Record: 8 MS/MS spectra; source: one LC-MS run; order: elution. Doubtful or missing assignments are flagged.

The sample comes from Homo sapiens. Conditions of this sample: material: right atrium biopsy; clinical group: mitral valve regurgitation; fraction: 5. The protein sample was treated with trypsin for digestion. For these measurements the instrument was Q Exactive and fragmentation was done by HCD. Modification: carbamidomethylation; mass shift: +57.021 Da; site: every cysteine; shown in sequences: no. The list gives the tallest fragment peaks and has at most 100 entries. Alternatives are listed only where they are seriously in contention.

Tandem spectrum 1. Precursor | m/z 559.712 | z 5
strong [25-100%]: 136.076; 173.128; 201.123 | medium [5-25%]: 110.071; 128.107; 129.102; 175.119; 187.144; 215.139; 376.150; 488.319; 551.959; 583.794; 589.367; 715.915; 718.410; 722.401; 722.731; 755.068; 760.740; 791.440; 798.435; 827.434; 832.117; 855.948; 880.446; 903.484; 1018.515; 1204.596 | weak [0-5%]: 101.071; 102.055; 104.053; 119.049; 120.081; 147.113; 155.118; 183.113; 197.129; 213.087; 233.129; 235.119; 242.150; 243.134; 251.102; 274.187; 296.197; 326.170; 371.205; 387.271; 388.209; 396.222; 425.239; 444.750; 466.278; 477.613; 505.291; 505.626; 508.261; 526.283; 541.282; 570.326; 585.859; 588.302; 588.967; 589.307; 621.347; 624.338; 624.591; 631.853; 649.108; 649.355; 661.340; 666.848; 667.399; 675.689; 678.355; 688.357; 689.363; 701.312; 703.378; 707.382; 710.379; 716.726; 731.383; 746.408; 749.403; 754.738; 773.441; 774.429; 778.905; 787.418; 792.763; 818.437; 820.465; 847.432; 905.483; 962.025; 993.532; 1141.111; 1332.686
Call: SIVTLDGGKLVHLQKWDGQETTLVR at M+1 (99%)
Monoisotopic mass: 2792.5185 Da
Neutral mass: 2793.524 Da (M+1 peak)
Interpreted peaks: 175.12 y1, 274.19 y2, 387.27 y3, 488.32 y4, 589.37 y5, 718.41 y6, 903.48 y8, 1018.52 y9, 1204.60 y10, 1332.69 y11, 666.85 y11++, 787.42 y13++, 855.95 y14++, 905.48 y15++, 962.03 y16++, 722.40 y19+++, 760.74 y20+++, 798.44 y21+++, 832.12 y22+++, 201.12 b2, 667.40 b13++, 778.91 y13-NH3++, 847.43 y14-NH3++, 183.11 b2-H2O, 173.13 a2, 187.14 int TL-CO, 197.13 int TL-H2O, 215.14 int TL, 242.15 int LQ, 101.07 immonium Q, 102.06 immonium E, 110.07 immonium H, 722.73 y19+++ 13C

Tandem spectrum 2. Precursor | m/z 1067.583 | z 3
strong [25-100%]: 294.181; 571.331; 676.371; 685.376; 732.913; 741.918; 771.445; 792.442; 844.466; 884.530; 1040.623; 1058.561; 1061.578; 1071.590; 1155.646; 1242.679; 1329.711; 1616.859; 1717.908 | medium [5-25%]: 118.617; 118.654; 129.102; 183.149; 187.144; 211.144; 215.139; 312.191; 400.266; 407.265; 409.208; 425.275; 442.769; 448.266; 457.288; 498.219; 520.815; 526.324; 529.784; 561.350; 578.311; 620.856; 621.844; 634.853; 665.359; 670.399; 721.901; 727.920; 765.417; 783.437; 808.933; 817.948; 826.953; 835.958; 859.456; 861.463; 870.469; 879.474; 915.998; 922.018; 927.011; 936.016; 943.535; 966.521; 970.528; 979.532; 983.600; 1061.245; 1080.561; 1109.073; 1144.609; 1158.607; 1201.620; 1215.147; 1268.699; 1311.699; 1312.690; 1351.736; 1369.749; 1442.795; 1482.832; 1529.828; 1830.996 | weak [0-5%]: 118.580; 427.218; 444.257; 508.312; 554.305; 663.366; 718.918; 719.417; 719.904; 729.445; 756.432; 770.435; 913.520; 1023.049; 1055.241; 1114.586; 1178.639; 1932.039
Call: VIQIVLM(ox)RAAEEPVSEVTVGVSVLAERCK at M+2 (25%)
Neutral mass: 3199.727 Da (M+2 peak)
Interpreted peaks: 1061.58 y9, 1040.62 b9, 520.82 b9++, 620.86 b11++, 1369.75 b12, 685.38 b12++, 783.44 b14++, 826.95 b15++, 1268.70 b24++, 129.10 y1-H2O, 1351.74 b12-H2O, 676.37 b12-H2O++, 817.95 b15-H2O++, 1061.25 prec-NH3+++

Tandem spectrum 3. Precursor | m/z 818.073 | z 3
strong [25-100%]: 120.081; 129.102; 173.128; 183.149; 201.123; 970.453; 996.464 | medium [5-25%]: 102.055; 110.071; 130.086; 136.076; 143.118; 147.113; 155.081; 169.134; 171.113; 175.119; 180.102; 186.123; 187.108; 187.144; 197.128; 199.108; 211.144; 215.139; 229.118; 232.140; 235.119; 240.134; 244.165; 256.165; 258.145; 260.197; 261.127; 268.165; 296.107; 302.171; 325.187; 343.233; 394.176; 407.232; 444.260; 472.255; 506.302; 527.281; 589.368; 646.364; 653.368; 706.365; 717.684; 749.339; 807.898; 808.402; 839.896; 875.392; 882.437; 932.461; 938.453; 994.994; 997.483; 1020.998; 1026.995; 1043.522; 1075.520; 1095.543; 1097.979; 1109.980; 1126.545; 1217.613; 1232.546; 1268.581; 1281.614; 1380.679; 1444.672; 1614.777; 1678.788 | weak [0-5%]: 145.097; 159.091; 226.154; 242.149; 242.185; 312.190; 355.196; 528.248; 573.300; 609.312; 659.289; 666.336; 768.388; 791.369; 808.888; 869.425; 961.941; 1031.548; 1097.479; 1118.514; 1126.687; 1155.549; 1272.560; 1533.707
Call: SITPLGGFPHYGEVNNDFVM(ox)LK at M+1 (99%)
Monoisotopic mass: 2450.1940 Da
Neutral mass: 2451.197 Da (M+1 peak)
Interpreted peaks: 147.11 y1, 260.20 y2, 407.23 y3, 506.30 y4, 653.37 y5, 768.39 y6, 882.44 y7, 1095.54 y9, 1281.61 y11, 1444.67 y12, 791.37 y13++, 1678.79 y14, 839.90 y14++, 970.45 y17++, 1027.00 y18++, 1075.52 y19++, 201.12 b2, 302.17 b3, 129.10 y1-H2O, 130.09 y1-NH3, 242.19 y2-H2O, 343.23 y3-CH4SO, 589.37 y5-CH4SO, 1031.55 y9-CH4SO, 1217.61 y11-CH4SO, 1380.68 y12-CH4SO, 807.90 y14-CH4SO++, 938.45 y17-CH4SO++, 961.94 y17-NH3++, 994.99 y18-CH4SO++, 1043.52 y19-CH4SO++, 173.13 a2, 143.12 int LG-CO, 171.11 int LG, 183.15 int PL-CO, 187.14 int IT-CO, 197.13 int IT-H2O, 199.11 int TP, 211.14 int PL, 215.14 int IT, 229.12 int EV, 235.12 int PH, 261.13 int M(ox)L, 268.17 int PLG, 312.19 int ITP, 325.19 int PLGG, 394.18 int FVM(ox), 472.26 int PLGGF, 102.06 immonium E, 110.07 immonium H, 120.08 immonium F, 136.08 immonium Y, 808.40 y14-CH4SO++ 13C

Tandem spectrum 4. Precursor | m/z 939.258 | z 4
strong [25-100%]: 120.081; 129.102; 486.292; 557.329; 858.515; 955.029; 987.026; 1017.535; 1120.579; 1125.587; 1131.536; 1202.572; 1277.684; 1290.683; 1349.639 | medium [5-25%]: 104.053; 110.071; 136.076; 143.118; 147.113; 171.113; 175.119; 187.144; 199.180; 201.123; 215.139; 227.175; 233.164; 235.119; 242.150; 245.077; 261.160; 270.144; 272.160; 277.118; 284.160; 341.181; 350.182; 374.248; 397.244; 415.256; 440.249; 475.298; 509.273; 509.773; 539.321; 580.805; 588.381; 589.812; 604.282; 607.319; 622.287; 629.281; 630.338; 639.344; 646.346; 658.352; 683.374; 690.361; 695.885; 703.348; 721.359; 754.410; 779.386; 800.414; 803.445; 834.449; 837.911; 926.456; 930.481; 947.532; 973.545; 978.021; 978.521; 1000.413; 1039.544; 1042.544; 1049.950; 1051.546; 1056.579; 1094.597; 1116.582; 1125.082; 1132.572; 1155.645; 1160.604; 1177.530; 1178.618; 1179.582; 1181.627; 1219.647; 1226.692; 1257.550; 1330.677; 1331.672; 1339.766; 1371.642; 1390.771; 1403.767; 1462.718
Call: GITSVVPSHQATVLLFEPSNGTLLAVM(ox)DGNVITAKR at M+2 (99%)
Monoisotopic mass: 3750.9978 Da
Neutral mass: 3753.003 Da (M+2 peak)
Interpreted peaks: 175.12 y1, 374.25 y3, 475.30 y4, 588.38 y5, 858.52 y8, 973.55 y9, 1120.58 y10, 1219.65 y11, 1290.68 y12, 1403.77 y13, 987.03 y19++, 658.35 y19+++, 1051.55 y20++, 1125.08 y21++, 1181.63 y22++, 171.11 b2, 272.16 b3, 557.33 b6, 1178.62 b12, 589.81 b12++, 1277.68 b13, 639.34 b13++, 1390.77 b14, 695.89 b14++, 1039.54 b20++, 1056.58 y10-CH4SO, 1155.65 y11-CH4SO, 1226.69 y12-CH4SO, 1339.77 y13-CH4SO, 955.03 y19-CH4SO++, 978.02 y19-H2O++, 978.52 y19-NH3++, 1042.54 y20-H2O++, 341.18 b4-H2O, 440.25 b5-H2O, 539.32 b6-H2O, 1160.60 b12-H2O, 580.81 b12-H2O++, 630.34 b13-H2O++, 143.12 a2, 187.14 int IT-CO, 199.18 int LL-CO, 201.12 int TV, 215.14 int IT, 227.18 int LL, 233.16 int LF-CO, 261.16 int LF, 277.12 int FE, 284.16 int VPS, 104.05 immonium M, 110.07 immonium H, 120.08 immonium F, 1125.59 y21++ 13C

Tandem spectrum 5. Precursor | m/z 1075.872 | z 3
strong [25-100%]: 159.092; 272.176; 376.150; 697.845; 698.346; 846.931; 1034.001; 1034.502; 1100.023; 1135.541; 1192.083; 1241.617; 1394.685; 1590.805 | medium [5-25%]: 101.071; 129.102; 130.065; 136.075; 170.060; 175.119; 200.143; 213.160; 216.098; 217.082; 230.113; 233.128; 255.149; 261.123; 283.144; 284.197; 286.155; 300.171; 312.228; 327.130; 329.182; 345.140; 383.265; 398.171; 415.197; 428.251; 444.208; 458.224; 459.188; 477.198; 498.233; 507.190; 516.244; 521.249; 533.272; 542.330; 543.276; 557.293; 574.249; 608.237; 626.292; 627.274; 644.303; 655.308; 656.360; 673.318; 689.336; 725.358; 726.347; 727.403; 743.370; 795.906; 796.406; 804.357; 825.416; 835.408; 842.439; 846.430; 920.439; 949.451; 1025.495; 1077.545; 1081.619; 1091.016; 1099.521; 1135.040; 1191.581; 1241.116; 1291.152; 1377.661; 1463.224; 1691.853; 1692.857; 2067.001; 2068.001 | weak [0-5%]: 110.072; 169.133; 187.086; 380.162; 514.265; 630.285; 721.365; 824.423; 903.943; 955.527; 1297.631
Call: WLDTQVVLAMPYDTPVPGYKNNTVNTMR at M+2 (99%)
Monoisotopic mass: 3222.5842 Da
Neutral mass: 3224.594 Da (M+2 peak)
Interpreted peaks: 175.12 y1, 521.25 y4, 721.37 y6, 835.41 y7, 949.45 y8, 1077.55 y9, 1297.63 y11, 1394.69 y12, 697.85 y12++, 1590.81 y14, 795.91 y14++, 1691.85 y15, 846.43 y15++, 903.94 y16++, 2067.00 y18, 1034.00 y18++, 1099.52 y19++, 1135.04 y20++, 1191.58 y21++, 1241.12 y22++, 300.17 b2, 415.20 b3, 516.24 b4, 644.30 b5, 743.37 b6, 842.44 b7, 955.53 b8, 1377.66 y12-NH3, 689.34 y12-NH3++, 1025.50 y18-NH3++, 1091.02 y19-NH3++, 498.23 b4-H2O, 626.29 b5-H2O, 627.27 b5-NH3, 725.36 b6-H2O, 726.35 b6-NH3, 824.42 b7-H2O, 825.42 b7-NH3, 272.18 a2, 213.16 int VL, 216.10 int NT, 217.08 int DT, 230.11 int TQ, 233.13 int PY-CO, 261.12 int PY, 284.20 int VLA, 312.23 int VVL, 327.13 int DTQ-H2O, 329.18 int TQV, 345.14 int DTQ, 376.15 int PYD, 383.27 int VVLA, 428.25 int TQVV, 444.21 int DTQV, 458.22 int LDTQ, 477.20 int PYDT, 507.19 int MPYD, 514.27 int PVPGY, 574.25 int PYDTP, 673.32 int PYDTPV, 101.07 immonium Q, 136.08 immonium Y, 159.09 immonium W, 698.35 y12++ 13C, 796.41 y14++ 13C, 846.93 y15++ 13C, 1034.50 y18++ 13C, 1100.02 y19++ 13C, 1135.54 y20++ 13C, 1192.08 y21++ 13C, 1241.62 y22++ 13C, 1692.86 y15 13C, 2068.00 y18 13C

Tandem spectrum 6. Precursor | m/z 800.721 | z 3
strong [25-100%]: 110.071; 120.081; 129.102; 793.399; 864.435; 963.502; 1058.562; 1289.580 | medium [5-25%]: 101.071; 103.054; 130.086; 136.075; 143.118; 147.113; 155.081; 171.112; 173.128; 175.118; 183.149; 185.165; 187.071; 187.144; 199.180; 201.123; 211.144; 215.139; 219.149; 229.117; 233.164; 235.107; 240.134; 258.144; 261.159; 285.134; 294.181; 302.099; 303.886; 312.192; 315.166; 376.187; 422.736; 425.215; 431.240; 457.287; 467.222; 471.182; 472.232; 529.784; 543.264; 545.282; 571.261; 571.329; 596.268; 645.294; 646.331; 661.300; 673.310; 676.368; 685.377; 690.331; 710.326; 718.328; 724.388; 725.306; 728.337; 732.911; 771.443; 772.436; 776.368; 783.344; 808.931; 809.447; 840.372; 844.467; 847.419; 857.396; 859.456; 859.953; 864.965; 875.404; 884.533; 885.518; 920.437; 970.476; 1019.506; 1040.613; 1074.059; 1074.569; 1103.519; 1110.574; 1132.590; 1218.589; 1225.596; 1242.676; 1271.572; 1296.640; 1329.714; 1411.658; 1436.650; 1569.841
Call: EKGQGPMFLDADFVAFTNHFK at M+1 (99%)
Monoisotopic mass: 2398.1416 Da
Neutral mass: 2399.141 Da (M+1 peak)
Interpreted peaks: 147.11 y1, 294.18 y2, 431.24 y3, 545.28 y4, 646.33 y5, 793.40 y6, 864.44 y7, 963.50 y8, 1110.57 y9, 1225.60 y10, 1296.64 y11, 1411.66 y12, 258.14 b2, 315.17 b3, 728.34 b7, 875.40 b8, 1103.52 b10, 1289.58 b12, 645.29 b12++, 1436.65 b13, 129.10 y1-H2O, 130.09 y1-NH3, 776.37 y6-NH3, 240.13 b2-H2O, 425.22 b4-H2O, 710.33 b7-H2O, 857.40 b8-H2O, 970.48 b9-H2O, 1271.57 b12-H2O, 143.12 int VA-CO, 155.08 int GP, 171.11 int VA, 187.07 int DA, 201.12 int LD-CO, 229.12 int LD, 233.16 int FL-CO, 261.16 int FL, 285.13 int HF, 302.10 int DAD, 376.19 int FLD, 101.07 immonium Q, 110.07 immonium H, 120.08 immonium F

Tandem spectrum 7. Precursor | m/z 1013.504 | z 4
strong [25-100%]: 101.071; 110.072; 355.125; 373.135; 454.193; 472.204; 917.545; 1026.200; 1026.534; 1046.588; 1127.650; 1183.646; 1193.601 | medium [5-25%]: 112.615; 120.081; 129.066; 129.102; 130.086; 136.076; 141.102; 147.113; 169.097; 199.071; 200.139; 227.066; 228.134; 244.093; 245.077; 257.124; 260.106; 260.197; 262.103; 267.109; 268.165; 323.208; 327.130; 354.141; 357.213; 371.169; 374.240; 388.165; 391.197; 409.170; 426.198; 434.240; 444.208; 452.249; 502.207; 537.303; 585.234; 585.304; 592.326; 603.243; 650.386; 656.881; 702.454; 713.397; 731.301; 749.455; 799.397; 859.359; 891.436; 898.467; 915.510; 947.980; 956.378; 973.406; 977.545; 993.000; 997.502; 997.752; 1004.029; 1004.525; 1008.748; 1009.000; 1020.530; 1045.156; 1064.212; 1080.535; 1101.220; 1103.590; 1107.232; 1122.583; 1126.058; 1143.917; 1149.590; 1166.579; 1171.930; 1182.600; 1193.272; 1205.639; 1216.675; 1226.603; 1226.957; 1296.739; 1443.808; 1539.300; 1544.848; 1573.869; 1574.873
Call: EDQVMQQNPPKFDKIEDMAM(ox)LTFLHEPAVLYNLK at M+2 (50%); or EDQVMQQNPPKFDKIEDM(ox)AMLTFLHEPAVLYNLK at M+2 (50%)
Same sequence; the site is what is uncertain.
Neutral mass: 4049.987 Da (M+2 peak)
Interpreted peaks (best match): 147.11 y1, 260.20 y2, 374.24 y3, 537.30 y4, 650.39 y5, 749.46 y6, 917.55 y8, 1046.59 y9, 1183.65 y10, 592.33 y10++, 1296.74 y11, 1443.81 y12, 1544.85 y13, 1004.03 y17++, 1126.06 y19++, 1182.60 y20++, 1026.20 y26+++, 1064.21 y27+++, 1149.59 y29+++, 1193.27 y30+++, 245.08 b2, 373.14 b3, 472.20 b4, 603.24 b5, 731.30 b6, 859.36 b7, 973.41 b8, 129.10 y1-H2O, 130.09 y1-NH3, 357.21 y3-NH3, 713.40 y12-H2O++, 227.07 b2-H2O, 355.13 b3-H2O, 454.19 b4-H2O, 585.23 b5-H2O, 956.38 b8-NH3, 891.44 b15-NH3++, 444.21 a4, 1008.75 prec-NH3++++, 141.10 int PA-CO, 169.10 int PA, 200.14 int QV-CO, 228.13 int QV, 244.09 int DQ, 257.12 int QQ, 260.11 int MQ, 267.11 int HE, 268.17 int PAV, 323.21 int PPK, 371.17 int QQN, 388.17 int MQQ, 391.20 int KFD, 502.21 int MQQN, 585.30 int PPKFD, 101.07 immonium Q, 110.07 immonium H, 120.08 immonium F, 136.08 immonium Y, 1004.53 y17++ 13C, 1009.00 prec-NH3++++ 13C, 1026.53 y26+++ 13C, 1193.60 y30+++ 13C

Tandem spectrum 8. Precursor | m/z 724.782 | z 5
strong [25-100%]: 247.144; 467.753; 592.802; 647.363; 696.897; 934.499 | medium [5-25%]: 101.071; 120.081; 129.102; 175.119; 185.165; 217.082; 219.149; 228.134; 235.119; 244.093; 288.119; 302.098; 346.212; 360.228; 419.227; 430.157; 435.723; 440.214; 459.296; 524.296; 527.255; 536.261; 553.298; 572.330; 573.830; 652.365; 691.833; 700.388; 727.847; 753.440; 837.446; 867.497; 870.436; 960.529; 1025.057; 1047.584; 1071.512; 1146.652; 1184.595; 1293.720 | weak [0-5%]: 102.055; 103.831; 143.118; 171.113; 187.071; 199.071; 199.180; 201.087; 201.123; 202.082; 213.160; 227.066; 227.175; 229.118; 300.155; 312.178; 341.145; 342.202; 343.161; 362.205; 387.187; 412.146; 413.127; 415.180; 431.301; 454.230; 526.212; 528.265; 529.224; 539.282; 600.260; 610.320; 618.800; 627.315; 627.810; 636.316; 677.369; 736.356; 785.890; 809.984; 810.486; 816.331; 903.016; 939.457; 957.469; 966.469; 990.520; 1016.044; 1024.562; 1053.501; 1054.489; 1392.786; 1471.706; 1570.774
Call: LPENVVAM(ox)SNLSEAVQDADLLVFVIPHQFIHR at M+2 (90%); or PLENVVAM(ox)SNLSEAVQDADLLVFVIPHQFIHR at M+2 (5%)
These differ by one swap of neighbours.
Monoisotopic mass: 3616.8712 Da
Neutral mass: 3618.874 Da (M+2 peak)
Interpreted peaks (best match): 175.12 y1, 312.18 y2, 572.33 y4, 700.39 y5, 837.45 y6, 419.23 y6++, 934.50 y7, 467.75 y7++, 1047.58 y8, 524.30 y8++, 1146.65 y9, 573.83 y9++, 1293.72 y10, 647.36 y10++, 1392.79 y11, 696.90 y11++, 753.44 y12++, 809.98 y13++, 867.50 y14++, 903.02 y15++, 960.53 y16++, 1024.56 y17++, 454.23 b4, 553.30 b5, 652.37 b6, 870.44 b8, 957.47 b9, 1071.51 b10, 1184.60 b11, 1471.71 b14, 1570.77 b15, 1016.04 y17-NH3++, 939.46 b9-H2O, 1053.50 b10-H2O, 1054.49 b10-NH3, 143.12 int VA-CO, 171.11 int VA, 185.17 int LV-CO, 187.07 int DA, 199.07 int SE-H2O, 199.18 int LL-CO, 201.09 int EA, 201.12 int LS, 202.08 int SN, 213.16 int LV, 217.08 int SE, 219.15 int VF-CO, 227.18 int LL, 228.13 int NL, 229.12 int DL, 235.12 int PH, 244.09 int EN, 247.14 int VF, 288.12 int SEA, 300.16 int EAV, 302.10 int DAD, 341.15 int PEN, 342.20 int DLL, 343.16 int ENV, 346.21 int VFV, 360.23 int LVF, 387.19 int SEAV, 415.18 int DADL, 430.16 int QDAD, 440.21 int PENV, 459.30 int LVFV, 539.28 int PENVV, 610.32 int PENVVA, 101.07 immonium Q, 102.06 immonium E, 120.08 immonium F, 810.49 y13++ 13C, 1025.06 y17++ 13C